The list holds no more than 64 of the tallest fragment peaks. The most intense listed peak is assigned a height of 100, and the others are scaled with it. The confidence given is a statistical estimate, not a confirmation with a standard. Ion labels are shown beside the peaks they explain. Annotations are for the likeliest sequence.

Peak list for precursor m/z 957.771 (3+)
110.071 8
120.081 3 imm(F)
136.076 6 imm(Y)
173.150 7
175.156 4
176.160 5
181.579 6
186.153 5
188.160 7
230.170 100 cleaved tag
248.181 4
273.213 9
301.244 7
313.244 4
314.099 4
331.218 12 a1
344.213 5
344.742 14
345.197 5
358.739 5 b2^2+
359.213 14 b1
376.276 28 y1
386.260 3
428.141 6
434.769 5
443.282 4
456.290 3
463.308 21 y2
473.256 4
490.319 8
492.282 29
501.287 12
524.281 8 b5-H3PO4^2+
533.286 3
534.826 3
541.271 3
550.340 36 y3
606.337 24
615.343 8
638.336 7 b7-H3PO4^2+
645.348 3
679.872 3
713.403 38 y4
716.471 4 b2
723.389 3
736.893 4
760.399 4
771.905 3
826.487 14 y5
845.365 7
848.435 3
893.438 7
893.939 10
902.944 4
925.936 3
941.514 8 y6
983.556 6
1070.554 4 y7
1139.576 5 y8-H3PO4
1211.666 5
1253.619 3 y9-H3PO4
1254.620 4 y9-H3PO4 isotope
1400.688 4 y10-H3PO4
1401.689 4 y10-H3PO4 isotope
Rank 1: [TMT6plex]-EK[TMT6plex]M[Oxidation]S[Phospho]DIDFNS[Phospho]EDIYSSK[TMT6plex], 99%
Molecular formula: C109[13C]12H192N23[15N]3O47P2S; Monoisotopic mass: 2870.2943 Da; Bonds covered: 9 of 16; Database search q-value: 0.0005; Organism: Plasmodium falciparum; Measured neutral mass: 2870.291 Da

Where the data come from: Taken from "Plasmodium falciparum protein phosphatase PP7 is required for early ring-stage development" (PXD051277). Organism(s): Plasmodium falciparum 3D7. Sample conditions: strain: 3D7 DiCre PP7-HA:loxP; material: schizonts (saponin-lysed parasite pellet); medium: RPMI 1640 with Albumax II in human erythrocytes; extract: SMOAC phosphopeptide enrichment, basic reversed-phase fractionation; tmt channels: vehicle (DMSO) vs rapamycin-induced PP7 disruption, 5 each; fraction: fraction 4. Proteins were subjected to digestion with trypsin. Instrument = Orbitrap Eclipse; fragmentation = HCD.